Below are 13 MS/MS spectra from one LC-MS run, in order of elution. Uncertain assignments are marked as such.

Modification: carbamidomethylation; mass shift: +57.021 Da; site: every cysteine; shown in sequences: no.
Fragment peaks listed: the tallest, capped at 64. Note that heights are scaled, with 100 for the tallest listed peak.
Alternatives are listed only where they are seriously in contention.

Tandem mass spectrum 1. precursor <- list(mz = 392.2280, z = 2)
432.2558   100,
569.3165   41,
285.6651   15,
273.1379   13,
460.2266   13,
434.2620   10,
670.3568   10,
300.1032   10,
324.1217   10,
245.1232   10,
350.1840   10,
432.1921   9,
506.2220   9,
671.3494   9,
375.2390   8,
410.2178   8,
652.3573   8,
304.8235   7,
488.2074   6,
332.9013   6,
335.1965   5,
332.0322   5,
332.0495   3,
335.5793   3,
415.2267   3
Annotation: 375.2390 is y3 | 432.2558 is y4 | 569.3165 is y5 | 670.3568 is y6 | 245.1232 is y2-NH3 | 415.2267 is y4-NH3 | 652.3573 is y6-H2O
Proposed peptide: LTHGLSR - near certain, 99%
Mass error: +2.0 ppm
Cleavages seen: 4 of 6
Organism: Brucella abortus
Order taken from the database: L5-R7

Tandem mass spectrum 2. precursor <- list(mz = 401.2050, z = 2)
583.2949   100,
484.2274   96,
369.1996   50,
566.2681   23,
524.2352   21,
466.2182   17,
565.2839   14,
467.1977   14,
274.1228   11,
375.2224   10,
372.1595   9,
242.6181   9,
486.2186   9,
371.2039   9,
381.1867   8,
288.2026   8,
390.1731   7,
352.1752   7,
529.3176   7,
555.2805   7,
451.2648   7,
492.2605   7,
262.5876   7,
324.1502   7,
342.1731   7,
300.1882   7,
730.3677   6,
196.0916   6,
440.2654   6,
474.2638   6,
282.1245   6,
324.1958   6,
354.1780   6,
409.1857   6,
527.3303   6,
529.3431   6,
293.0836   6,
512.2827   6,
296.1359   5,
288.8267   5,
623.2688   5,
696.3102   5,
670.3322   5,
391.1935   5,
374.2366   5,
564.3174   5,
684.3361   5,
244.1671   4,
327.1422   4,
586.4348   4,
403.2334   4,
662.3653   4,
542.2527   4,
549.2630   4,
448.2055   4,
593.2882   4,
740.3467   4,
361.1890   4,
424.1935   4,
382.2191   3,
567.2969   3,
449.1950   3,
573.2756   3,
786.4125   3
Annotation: 369.1996 is y3 | 484.2274 is y4 | 242.6181 is y4++ | 583.2949 is y5 | 730.3677 is y6 | 352.1752 is y3-NH3 | 466.2182 is y4-H2O | 467.1977 is y4-NH3 | 565.2839 is y5-H2O | 566.2681 is y5-NH3 | 409.1857 is int VDGH
Proposed peptide: AFVDGHR - near certain, 99%
Mass error: +3.1 ppm
Cleavages seen: 4 of 6
Organism: Brucella abortus
Order taken from the database: G5-R7

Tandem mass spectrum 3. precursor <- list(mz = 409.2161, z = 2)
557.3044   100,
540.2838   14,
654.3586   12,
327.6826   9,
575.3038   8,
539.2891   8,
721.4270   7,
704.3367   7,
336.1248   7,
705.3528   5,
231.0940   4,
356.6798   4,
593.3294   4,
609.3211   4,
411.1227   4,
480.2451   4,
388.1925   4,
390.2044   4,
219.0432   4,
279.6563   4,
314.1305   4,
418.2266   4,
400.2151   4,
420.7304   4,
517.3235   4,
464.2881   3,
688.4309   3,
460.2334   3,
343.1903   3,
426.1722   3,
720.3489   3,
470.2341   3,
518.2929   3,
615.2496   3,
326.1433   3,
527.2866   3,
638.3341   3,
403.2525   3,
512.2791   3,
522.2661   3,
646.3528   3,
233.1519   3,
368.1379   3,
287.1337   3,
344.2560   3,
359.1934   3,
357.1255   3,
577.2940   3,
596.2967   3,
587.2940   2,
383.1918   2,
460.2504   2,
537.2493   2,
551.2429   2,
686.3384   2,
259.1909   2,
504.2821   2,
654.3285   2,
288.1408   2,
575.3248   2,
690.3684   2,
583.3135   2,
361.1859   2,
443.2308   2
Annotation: 361.1859 is y3 | 460.2504 is y4 | 557.3044 is y5 | 654.3586 is y6 | 327.6826 is y6++ | 287.1337 is y2-NH3 | 539.2891 is y5-H2O | 540.2838 is y5-NH3 | 383.1918 is int PVGE | 480.2451 is int PPVGE
Proposed peptide: YPPVGER - very likely, 95%
Mass error: +5.7 ppm
Cleavages seen: 4 of 6
Organism: Brucella abortus
Order taken from the database: G5-R7

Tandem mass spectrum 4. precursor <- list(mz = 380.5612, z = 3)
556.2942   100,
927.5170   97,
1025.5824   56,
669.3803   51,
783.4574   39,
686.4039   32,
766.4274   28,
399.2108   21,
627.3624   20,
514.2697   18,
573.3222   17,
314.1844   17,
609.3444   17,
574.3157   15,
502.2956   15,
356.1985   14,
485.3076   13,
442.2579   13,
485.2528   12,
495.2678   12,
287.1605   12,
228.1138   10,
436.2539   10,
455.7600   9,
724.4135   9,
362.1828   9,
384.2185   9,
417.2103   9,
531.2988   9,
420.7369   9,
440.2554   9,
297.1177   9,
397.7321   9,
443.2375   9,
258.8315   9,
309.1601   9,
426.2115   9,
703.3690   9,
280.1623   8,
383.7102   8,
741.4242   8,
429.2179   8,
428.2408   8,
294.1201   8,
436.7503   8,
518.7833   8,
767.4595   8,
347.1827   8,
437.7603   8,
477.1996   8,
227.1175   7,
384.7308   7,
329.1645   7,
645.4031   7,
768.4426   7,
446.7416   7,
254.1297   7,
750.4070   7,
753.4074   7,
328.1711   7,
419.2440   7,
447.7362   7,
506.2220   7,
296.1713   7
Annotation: 573.3222 is y5 | 287.1605 is y5++ | 686.4039 is y6 | 783.4574 is y7 | 927.5170 is y9 | 428.2408 is y3-NH3 | 485.2528 is y4-NH3 | 556.2942 is y5-NH3 | 669.3803 is y6-NH3 | 766.4274 is y7-NH3 | 436.2539 is b5-H2O | 328.1711 is int GNR | 399.2108 is int AGNR | 609.3444 is int PLAGNR
Proposed peptide: IVGSPLAGNRR - very likely, 90%
Mass error: +4.1 ppm
Cleavages seen: 4 of 10
Organism: Brucella abortus
Order taken from the database: I1-V2, G3-S4, A7-R11

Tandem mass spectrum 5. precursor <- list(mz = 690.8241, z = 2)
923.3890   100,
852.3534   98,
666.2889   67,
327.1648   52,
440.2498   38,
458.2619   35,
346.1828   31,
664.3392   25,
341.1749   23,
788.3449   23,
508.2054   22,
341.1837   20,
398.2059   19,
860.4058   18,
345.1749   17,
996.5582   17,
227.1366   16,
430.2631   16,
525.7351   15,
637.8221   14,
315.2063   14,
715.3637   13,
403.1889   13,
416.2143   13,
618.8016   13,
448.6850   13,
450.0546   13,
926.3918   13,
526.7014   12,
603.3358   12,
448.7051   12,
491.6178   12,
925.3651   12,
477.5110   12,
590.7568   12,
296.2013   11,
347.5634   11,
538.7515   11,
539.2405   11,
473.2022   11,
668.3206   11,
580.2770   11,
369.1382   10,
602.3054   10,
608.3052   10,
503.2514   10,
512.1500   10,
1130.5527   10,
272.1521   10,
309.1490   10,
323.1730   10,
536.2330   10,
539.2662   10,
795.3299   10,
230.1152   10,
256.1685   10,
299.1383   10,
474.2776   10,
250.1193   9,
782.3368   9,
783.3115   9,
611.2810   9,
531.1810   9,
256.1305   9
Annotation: 666.2889 is y6 | 795.3299 is y7 | 852.3534 is y8 | 923.3890 is y9 | 345.1749 is b4 | 458.2619 is b5 | 715.3637 is b8 | 1130.5527 is y12-CH4SO | 256.1305 is b3-H2O | 327.1648 is b4-H2O | 440.2498 is b5-H2O | 256.1685 is int AIA
Proposed peptide: SVSAIAGEGTGM(+15.99)ER - very likely, 90%
Mass error: -1.0 ppm
Cleavages seen: 5 of 13
Organism: Brucella abortus
Order taken from the database: S1-A4, G9-R14

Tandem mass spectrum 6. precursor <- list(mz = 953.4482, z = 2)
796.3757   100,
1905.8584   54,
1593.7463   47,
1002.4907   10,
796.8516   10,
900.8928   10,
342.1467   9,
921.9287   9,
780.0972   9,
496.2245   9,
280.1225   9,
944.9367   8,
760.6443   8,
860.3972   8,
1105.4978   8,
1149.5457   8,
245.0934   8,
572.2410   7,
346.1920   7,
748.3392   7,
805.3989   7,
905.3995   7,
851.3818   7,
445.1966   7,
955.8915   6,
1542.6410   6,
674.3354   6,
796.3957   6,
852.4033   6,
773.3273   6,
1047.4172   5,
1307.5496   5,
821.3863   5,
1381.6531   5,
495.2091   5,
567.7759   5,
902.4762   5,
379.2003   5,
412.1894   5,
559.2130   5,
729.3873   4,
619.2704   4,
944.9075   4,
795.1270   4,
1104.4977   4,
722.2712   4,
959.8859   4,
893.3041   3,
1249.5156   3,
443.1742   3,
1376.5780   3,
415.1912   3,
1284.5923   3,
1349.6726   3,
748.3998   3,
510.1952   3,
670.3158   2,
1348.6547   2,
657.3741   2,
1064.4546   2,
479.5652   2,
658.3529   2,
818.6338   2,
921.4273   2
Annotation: 658.3529 is y7 | 729.3873 is y8 | 1002.4907 is y11 | 1149.5457 is y12 | 674.3354 is y14++ | 796.3757 is y16++ | 860.3972 is y17++ | 412.1894 is b4 | 559.2130 is b5 | 851.3818 is y17-H2O++ | 944.9367 is precursor-NH3++ | 1905.8584 is precursor | 342.1467 is int PM(+15.99)P | 619.2704 is int PTFSAD
Proposed peptide: DAQPM(+15.99)PTFSADAGSQAAPK - very likely, 85%
Mass error: +12.8 ppm
Cleavages seen: 8 of 18
Organism: Brucella abortus
Order taken from the database: D1-A2, P6-T7, S9-D11, G13-K19

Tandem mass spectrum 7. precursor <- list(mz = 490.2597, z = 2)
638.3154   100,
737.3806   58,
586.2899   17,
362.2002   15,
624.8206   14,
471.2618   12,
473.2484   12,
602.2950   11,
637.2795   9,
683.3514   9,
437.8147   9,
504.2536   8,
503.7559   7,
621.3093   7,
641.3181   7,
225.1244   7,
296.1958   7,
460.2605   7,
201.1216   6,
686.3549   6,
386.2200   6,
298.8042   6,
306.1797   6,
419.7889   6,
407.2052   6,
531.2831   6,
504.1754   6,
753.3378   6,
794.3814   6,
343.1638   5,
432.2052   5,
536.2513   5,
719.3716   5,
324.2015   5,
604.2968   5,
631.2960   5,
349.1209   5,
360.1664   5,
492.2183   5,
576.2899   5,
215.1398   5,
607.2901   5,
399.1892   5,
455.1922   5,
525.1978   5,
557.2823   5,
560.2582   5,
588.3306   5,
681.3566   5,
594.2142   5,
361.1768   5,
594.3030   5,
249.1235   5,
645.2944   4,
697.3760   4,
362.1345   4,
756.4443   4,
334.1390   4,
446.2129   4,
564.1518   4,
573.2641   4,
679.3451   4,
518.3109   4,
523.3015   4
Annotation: 362.2002 is y4 | 638.3154 is y6 | 737.3806 is y7 | 719.3716 is y7-H2O | 225.1244 is b2-H2O | 471.2618 is b4-H2O | 215.1398 is a2 | 334.1390 is int FEG
Proposed peptide: ELVFEGTGK - very likely, 90%
Mass error: +2.7 ppm
Cleavages seen: 3 of 8
Organism: Brucella abortus
Order taken from the database: E1-L2, F4-E5, G6-K9

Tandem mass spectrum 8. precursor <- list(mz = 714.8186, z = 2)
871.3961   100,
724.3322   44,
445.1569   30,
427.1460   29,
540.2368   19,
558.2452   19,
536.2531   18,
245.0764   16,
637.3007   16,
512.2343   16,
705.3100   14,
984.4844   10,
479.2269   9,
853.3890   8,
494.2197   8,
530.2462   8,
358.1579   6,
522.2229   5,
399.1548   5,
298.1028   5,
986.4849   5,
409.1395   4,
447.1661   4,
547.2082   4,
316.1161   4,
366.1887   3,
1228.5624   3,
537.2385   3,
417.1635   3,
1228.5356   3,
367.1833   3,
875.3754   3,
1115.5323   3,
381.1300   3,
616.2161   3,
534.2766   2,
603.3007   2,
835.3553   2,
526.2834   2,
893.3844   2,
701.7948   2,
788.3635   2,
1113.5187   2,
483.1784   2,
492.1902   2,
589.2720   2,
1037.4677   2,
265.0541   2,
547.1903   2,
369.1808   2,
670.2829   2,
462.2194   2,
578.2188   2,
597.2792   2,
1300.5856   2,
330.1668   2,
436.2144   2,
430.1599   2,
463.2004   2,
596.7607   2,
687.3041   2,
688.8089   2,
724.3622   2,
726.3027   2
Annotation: 479.2269 is y4 | 536.2531 is y5 | 637.3007 is y6 | 724.3322 is y7 | 871.3961 is y8 | 984.4844 is y9 | 1113.5187 is y10 | 1228.5624 is y11 | 316.1161 is b3 | 445.1569 is b4 | 558.2452 is b5 | 705.3100 is b6 | 893.3844 is b8 | 853.3890 is y8-H2O | 298.1028 is b3-H2O | 427.1460 is b4-H2O | 540.2368 is b5-H2O | 687.3041 is b6-H2O | 875.3754 is b8-H2O | 417.1635 is a4 | 530.2462 is a5 | 245.0764 is int DE
Proposed peptide: EADEIFSTGNMSK - near certain, 99%
Mass error: -0.8 ppm
Cleavages seen: 8 of 12
Organism: Brucella abortus
Order taken from the database: E1-A2, N10-K13

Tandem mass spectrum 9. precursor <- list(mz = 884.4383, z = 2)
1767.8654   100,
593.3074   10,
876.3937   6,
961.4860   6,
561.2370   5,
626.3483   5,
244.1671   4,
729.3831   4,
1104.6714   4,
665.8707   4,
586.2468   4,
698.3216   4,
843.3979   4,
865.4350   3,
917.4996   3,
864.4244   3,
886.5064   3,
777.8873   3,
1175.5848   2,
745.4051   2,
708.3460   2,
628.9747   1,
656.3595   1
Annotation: 593.3074 is y5 | 864.4244 is y7 | 626.3483 is b6 | 1175.5848 is b10 | 1767.8654 is precursor | 865.4350 is y7 isotope
Proposed peptide: VDIQAVYDRDPAYSR - toss-up, 60%

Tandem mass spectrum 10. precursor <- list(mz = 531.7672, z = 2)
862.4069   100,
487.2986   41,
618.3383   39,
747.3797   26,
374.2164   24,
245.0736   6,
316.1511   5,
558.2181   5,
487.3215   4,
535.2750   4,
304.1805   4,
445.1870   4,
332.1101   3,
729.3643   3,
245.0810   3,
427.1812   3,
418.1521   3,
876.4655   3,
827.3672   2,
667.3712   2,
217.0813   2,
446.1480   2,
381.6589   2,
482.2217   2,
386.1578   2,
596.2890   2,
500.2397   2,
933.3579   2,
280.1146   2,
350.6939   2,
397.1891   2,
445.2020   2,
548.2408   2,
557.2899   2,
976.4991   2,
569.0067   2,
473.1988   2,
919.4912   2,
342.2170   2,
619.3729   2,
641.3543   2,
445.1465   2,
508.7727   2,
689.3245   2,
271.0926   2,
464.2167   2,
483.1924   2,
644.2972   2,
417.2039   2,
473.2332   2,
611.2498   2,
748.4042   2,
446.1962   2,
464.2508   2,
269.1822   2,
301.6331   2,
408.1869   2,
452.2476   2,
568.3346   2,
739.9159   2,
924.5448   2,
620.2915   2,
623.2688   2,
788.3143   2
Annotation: 374.2164 is y4 | 487.2986 is y5 | 618.3383 is y6 | 747.3797 is y7 | 862.4069 is y8 | 316.1511 is b3 | 445.1870 is b4 | 689.3245 is b6 | 729.3643 is y7-H2O | 427.1812 is b4-H2O | 558.2181 is b5-H2O
Proposed peptide: SLDEMLAGAR - near certain, 99%
Mass error: +2.2 ppm
Cleavages seen: 5 of 9
Organism: Brucella abortus
Order taken from the database: S1-L2, A7-R10

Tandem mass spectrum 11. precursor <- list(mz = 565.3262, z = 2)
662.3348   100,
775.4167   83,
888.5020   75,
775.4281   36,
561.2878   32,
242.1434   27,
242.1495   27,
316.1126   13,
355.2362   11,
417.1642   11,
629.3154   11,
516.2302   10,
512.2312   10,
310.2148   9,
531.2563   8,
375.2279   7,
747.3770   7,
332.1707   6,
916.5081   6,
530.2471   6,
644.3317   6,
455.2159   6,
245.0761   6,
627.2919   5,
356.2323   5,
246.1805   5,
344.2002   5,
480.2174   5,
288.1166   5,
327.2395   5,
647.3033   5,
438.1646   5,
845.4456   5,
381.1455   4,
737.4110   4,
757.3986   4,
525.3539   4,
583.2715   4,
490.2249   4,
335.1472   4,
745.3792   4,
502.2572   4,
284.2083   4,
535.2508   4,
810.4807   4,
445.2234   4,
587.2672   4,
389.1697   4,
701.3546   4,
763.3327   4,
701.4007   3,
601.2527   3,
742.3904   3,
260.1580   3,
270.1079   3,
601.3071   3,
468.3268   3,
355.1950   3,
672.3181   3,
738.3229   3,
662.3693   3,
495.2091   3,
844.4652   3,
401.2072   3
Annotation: 246.1805 is y2 | 375.2279 is y3 | 561.2878 is y5 | 662.3348 is y6 | 775.4167 is y7 | 888.5020 is y8 | 242.1495 is b3 | 355.2362 is b4 | 644.3317 is y6-H2O | 757.3986 is y7-H2O | 737.4110 is b8-H2O | 327.2395 is a4 | 245.0761 is int DE | 270.1079 is int TAD-H2O | 288.1166 is int TAD | 316.1126 is int ADE | 417.1642 is int TADE
Proposed peptide: GALLITADEVK - near certain, 99%
Mass error: -1.1 ppm
Cleavages seen: 6 of 10
Organism: Brucella abortus
Order taken from the database: G1-L3, A7-D8, V10-K11

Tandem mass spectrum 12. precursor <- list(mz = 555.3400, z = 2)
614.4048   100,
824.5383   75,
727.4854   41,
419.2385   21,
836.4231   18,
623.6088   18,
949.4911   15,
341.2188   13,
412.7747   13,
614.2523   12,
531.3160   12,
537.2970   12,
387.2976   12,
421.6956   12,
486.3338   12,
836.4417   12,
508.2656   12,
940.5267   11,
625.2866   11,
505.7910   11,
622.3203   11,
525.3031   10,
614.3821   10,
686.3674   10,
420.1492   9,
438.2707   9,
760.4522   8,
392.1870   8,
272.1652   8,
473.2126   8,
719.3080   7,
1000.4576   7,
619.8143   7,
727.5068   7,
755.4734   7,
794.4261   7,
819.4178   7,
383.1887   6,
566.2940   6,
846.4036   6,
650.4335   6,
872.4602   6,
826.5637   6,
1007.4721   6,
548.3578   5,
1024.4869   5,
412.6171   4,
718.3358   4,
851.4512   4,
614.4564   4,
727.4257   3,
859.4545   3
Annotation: 486.3338 is y4 | 614.4048 is y6 | 727.4854 is y7 | 824.5383 is y8 | 412.7747 is y8++ | 383.1887 is b4 | 341.2188 is int IGAV | 438.2707 is int PIGAV
Proposed peptide: GEVPIGAVIVR - very likely, 90%
Mass error: +4.5 ppm
Cleavages seen: 4 of 10
Organism: Brucella abortus
Order taken from the database: G1-V3, G6-A7, V8-R11

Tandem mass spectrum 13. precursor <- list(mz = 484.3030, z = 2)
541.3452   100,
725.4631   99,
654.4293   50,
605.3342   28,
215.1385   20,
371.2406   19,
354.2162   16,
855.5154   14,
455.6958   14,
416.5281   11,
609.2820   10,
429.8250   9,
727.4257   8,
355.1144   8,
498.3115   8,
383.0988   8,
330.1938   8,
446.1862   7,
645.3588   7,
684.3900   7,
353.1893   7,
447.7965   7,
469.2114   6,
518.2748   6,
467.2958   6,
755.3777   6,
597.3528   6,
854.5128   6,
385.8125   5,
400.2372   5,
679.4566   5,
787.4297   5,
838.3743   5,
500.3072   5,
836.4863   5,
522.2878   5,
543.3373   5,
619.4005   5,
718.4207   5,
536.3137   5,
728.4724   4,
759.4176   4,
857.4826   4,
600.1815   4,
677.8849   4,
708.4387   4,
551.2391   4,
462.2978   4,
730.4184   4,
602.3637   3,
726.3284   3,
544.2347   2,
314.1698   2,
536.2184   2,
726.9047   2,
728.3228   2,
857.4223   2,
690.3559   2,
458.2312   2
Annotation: 371.2406 is y3 | 541.3452 is y5 | 654.4293 is y6 | 725.4631 is y7 | 854.5128 is y8 | 314.1698 is b3 | 597.3528 is b6 | 354.2162 is y3-NH3 | 467.2958 is y4-NH3 | 708.4387 is y7-NH3 | 836.4863 is y8-H2O | 215.1385 is a2
Proposed peptide: LEALGLPVR - near certain, 99%
Mass error: +5.4 ppm
Cleavages seen: 5 of 8
Organism: Brucella abortus
Order taken from the database: G5-L6, P7-R9

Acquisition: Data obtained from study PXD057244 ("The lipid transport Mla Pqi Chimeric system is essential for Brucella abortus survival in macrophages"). The sample comes from Brucella abortus. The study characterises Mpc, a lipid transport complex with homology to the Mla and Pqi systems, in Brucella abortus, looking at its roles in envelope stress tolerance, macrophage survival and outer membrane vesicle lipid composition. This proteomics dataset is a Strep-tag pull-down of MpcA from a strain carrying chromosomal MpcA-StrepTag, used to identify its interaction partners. Sample details: material: cell lysate; extract: Strep-tag affinity pull-down of MpcA (MagStrep XT beads). Digestion was done with trypsin. Measurements were performed with timsTOF Pro as the instrument.